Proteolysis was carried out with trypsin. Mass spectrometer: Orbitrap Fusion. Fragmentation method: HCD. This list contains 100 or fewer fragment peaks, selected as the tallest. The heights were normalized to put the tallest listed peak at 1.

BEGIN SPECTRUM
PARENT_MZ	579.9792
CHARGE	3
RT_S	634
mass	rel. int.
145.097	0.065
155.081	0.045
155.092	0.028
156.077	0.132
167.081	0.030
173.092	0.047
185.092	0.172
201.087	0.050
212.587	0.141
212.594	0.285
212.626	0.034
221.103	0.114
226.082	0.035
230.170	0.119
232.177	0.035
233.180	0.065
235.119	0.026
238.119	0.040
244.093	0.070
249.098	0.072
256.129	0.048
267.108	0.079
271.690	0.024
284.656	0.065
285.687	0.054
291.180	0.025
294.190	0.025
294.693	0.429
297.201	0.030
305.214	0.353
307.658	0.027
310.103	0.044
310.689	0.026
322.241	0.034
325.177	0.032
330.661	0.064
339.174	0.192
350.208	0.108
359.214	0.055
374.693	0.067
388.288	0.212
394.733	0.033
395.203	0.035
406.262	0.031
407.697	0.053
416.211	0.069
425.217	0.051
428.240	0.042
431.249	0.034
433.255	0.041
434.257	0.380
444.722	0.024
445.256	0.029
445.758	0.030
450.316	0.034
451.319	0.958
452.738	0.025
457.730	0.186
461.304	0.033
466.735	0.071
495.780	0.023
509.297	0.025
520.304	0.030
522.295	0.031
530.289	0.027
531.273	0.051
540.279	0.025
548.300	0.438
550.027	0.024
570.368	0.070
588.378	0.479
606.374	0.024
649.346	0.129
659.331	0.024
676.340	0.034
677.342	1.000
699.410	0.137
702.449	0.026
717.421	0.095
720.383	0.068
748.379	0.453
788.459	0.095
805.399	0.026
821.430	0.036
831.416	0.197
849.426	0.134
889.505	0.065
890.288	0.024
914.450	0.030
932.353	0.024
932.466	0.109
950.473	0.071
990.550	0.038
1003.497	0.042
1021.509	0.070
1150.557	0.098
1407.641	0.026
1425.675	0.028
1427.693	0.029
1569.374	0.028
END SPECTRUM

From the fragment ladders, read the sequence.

The precursor appears at m/z 579.9792 with charge 3+; its neutral mass is 1736.916 Da.

From the C-terminus, the y series, with water plus one proton (19.018) as its origin:
y1 451.319: +432.301 = K(+304.21)
y2 588.378: +137.059 = H
y3 717.421: +129.043 = E
y4 788.459: +71.038 = A
y5 889.505: +101.046 = T
y6 990.550: +101.045 = T
Last y ion to whole peptide (MH+): 747.37 = residues not identified by this step

From a start of one proton (1.007), the b ions read from the N-terminal end:
b1 434.257: +433.250 = E with the terminal +304.21
b2 548.300: +114.043 = N
b3 677.342: +129.042 = E
b4 748.379: +71.037 = A
b5 849.426: +101.047 = T
b6 950.473: +101.047 = T
b7 1021.509: +71.036 = A
b8 1150.557: +129.048 = E
Last b ion to whole peptide (MH+, less water): 569.36 = a gap (could be H + K(+304.21), in either order)

[+304.2071]-ENEATTAEHK[+304.2071] is the matched peptide, and its calculated mass is 1736.919 Da.

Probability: 0.99
Ion assignments: 145.097 -> int(AT-CO), 155.081 -> int(AT-H2O), 173.092 -> int(AT), 201.087 -> int(EA), 226.082 -> int(NE-H2O), 244.093 -> int(NE), 249.098 -> int(EH-H2O), 267.108 -> int(EH), 294.693 -> y2^2, 305.214 -> cleaved tag, 350.208 -> y3-H2O^2, 359.214 -> y3^2, 394.733 -> y4^2, 406.262 -> a1, 434.257 -> b1, 445.256 -> y5^2, 445.758 -> y5^2 M+1, 451.319 -> y1, 495.780 -> y6^2, 520.304 -> a2, 522.295 -> y7-H2O^2, 530.289 -> b2-H2O, 531.273 -> b2-NH3, 548.300 -> b2, 570.368 -> y2-H2O, 588.378 -> y2, 649.346 -> a3, 659.331 -> b3-H2O, 677.342 -> b3, 699.410 -> y3-H2O, 717.421 -> y3, 720.383 -> a4, 748.379 -> b4, 788.459 -> y4, 821.430 -> a5, 831.416 -> b5-H2O, 849.426 -> b5, 889.505 -> y5, 932.466 -> b6-H2O, 950.473 -> b6, 990.550 -> y6, 1003.497 -> b7-H2O, 1021.509 -> b7, 1150.557 -> b8